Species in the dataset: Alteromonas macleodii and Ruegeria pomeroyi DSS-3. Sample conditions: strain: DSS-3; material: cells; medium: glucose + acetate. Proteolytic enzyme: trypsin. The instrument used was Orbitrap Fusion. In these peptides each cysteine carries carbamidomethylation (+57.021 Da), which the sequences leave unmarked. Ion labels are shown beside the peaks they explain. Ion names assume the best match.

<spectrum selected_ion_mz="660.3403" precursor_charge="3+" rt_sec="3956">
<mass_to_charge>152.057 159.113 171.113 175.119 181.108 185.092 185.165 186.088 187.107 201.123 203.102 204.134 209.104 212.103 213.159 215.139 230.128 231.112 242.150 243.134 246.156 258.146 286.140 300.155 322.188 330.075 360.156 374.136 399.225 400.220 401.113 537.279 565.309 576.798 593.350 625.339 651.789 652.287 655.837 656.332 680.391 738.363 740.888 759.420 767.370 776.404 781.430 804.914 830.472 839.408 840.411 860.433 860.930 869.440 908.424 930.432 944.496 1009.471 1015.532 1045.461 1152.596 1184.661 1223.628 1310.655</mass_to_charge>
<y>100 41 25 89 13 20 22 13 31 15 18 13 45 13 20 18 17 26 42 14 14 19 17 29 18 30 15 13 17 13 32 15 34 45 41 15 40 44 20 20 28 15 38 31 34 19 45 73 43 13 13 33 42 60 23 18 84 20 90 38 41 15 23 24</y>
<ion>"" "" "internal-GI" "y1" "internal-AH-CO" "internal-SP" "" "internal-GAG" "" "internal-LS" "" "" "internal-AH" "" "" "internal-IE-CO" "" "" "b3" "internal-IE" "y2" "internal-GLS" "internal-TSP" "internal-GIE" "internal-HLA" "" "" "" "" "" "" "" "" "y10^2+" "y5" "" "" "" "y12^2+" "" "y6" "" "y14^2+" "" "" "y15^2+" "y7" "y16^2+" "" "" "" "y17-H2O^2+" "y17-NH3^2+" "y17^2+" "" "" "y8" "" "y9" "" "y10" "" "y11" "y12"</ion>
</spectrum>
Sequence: AGIEGAGLSAHAYTSPHLAR
Probability correct: 99%
Molecular formula: C86H135N27O27
Calculated mass: 1978.0021 Da
Precursor error: -1.5 ppm
Cleavages seen: 14 of 19
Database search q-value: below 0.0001
Protein: Dihydrofolate synthase/folylpolyglutamate synthase (folC, Q5LLV3)
Protein's organism: Ruegeria pomeroyi
Neutral mass: 1977.999 Da
Stretches of unproven order: A1-I3, G7-L8, P16-L18